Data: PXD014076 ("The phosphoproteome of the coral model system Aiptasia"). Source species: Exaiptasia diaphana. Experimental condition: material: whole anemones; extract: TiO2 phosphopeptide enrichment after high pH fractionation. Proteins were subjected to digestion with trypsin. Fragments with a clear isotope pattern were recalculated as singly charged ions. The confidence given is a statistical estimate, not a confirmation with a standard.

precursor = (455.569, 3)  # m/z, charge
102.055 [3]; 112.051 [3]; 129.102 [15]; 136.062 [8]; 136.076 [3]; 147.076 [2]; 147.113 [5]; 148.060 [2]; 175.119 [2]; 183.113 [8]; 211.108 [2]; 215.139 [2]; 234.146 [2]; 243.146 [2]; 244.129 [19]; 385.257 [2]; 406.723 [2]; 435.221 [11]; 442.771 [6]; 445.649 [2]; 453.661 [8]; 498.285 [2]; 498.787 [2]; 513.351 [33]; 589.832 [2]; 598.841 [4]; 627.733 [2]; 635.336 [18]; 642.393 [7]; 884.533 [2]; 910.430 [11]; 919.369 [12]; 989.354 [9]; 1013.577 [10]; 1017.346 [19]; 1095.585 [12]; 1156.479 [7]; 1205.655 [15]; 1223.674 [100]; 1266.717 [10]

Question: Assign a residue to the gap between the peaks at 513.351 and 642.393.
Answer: Gap: 129.042 | Match: glutamate (E) | Residue mass: 129.043

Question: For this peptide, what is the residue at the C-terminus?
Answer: K (lysine).

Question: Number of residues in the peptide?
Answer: Length: 11 residues.

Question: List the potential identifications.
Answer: AS(+79.97)LENKEPLRK (very strong, 99%)

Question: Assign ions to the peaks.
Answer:
m/z 147.11: y(1)
m/z 513.35: y(4)
m/z 642.39: y(5)
m/z 884.53: y(7)
m/z 442.77: y(7)^2
m/z 1013.58: y(8)
m/z 129.10: y(1)-H2O
m/z 498.29: y(8)-H2O^2
m/z 102.06: imm(E)
m/z 498.79: y(8)-H2O^2 M+1

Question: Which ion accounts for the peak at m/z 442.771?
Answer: m/z 442.771: y(7)^2, the last 7 residues (NKEPLRK), charge 2+.

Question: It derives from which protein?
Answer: Uncharacterized protein (A0A913YS15), residues 1766 to 1776 (shared; other genes: 1).

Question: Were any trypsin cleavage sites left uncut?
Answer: 2 skipped, after K6 and R10.